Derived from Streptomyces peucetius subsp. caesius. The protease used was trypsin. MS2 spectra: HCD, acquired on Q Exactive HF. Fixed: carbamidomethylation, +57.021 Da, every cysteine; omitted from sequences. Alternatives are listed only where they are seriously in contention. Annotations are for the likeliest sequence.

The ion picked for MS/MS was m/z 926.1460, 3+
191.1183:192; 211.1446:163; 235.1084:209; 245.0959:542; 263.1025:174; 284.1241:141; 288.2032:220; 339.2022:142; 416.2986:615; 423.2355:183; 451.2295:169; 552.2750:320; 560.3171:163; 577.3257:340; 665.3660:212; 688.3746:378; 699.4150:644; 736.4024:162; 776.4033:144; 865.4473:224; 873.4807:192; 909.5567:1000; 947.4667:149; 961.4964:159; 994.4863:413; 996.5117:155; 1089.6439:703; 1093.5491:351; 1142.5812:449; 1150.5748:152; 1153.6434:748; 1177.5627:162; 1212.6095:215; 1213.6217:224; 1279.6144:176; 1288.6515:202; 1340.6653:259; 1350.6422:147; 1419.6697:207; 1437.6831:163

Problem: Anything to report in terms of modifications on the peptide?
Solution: Yes, record oxidation on M17.

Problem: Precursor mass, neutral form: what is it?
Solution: 2775.416 Da, found by subtracting 1.00728 from the m/z and multiplying the difference by 3.

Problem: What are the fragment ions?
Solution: 416.30: y3 +LRK | 699.42: y6 +PAD | 909.56: y8 +PL | 1153.64: y10 +PM[+15.9949] | 577.33: y10++ | 423.24: b4 | 552.28: b5 +E | 665.37: b6 +I | 736.40: b7 +A | 865.45: b8 +E | 994.49: b9 +E | 1093.55: b10 +V | 1150.57: b11 +G | 1279.61: b12 +E | 1350.64: b13 +A | 1437.68: b14 +S | 1089.64: y10-CH4SO | 947.47: y17-H2O++ | 1419.67: b14-H2O | 211.14: internal-PL | 245.10: internal-PM[+15.9949] | 284.12: internal-PAD | 451.23: internal-AIHE

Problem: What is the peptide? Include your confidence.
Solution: TAIHEIAEEVGEASWPM[+15.9949]PLPADLRK
Confidence in the match: probable, 90%
Likely interfering peptide: DFAPDAQLQQYGTYSECLGALQSGR, charge 3, m/z 925.76; its peaks: 263.10: b2 | 560.32: y5 | 688.37: y7 | 961.50: y9 | 1177.56: y11